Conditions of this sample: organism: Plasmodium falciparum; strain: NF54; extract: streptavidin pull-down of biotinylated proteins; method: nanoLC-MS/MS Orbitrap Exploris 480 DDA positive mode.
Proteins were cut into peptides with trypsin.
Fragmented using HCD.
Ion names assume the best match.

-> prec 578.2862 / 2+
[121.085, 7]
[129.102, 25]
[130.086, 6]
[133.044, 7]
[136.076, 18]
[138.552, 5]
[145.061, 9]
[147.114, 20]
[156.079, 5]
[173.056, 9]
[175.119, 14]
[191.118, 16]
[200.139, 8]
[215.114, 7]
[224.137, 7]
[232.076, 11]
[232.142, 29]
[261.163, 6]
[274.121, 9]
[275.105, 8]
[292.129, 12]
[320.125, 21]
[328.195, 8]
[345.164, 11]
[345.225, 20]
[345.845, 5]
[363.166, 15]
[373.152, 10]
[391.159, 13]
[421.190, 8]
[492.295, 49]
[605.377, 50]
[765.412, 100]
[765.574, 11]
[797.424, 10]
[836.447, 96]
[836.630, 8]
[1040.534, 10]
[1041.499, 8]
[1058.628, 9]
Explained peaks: y1 +R (175.119), y2 +G (232.142), y3 +L (345.225), y4 +F (492.295), y5 +L (605.377), y6 +C(+57.02) (765.412), y7 +A (836.447), y9 +GF (1040.534), b2 +N(+0.98)G (173.056), b3 +F (320.125), b4 +A (391.159), y2-NH3 (215.114), y3-NH3 (328.195), b4-H2O (373.152), a2 (145.061), a3 (292.129), a4 (363.166), internal-AC(+57.02) (232.076), internal-LF (261.163), internal-C(+57.02)L (274.121), internal-C(+57.02)LF (421.190), imm C(cam) (133.044)
Top hit: N(+0.98)GFAC(+57.02)LFLGR (confidence 99%)
Modifications: deamidation on N1 and carbamidomethylation on C5 | Calculated mass: 1154.5543 Da | Intensity explained: 73% | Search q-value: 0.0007 | Precursor neutral mass: 1154.558 Da | Order not shown by the fragments: none